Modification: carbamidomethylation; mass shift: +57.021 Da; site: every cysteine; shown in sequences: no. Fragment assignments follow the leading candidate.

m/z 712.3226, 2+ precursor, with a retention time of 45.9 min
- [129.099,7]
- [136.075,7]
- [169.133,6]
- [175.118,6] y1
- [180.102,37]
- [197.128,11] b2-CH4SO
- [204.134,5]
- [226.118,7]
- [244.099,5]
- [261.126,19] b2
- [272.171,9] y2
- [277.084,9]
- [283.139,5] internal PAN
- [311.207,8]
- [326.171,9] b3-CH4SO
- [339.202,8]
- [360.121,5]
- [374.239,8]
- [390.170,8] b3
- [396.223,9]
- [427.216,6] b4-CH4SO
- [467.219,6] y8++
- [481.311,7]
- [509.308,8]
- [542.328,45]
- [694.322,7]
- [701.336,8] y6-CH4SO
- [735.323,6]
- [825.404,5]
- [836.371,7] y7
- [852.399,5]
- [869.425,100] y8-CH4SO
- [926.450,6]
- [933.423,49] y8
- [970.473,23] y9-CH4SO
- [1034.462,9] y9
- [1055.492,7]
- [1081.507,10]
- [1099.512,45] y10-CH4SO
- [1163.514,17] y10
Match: LM[+15.9949]ETPANM[+15.9949]MTPR
Est. probability: 0.55
Other possibilities: LM[+15.9949]ETPANMM[+15.9949]TPR, 0.45

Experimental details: The enzyme used for digestion was trypsin. Acquisition was done on Orbitrap Fusion Lumos.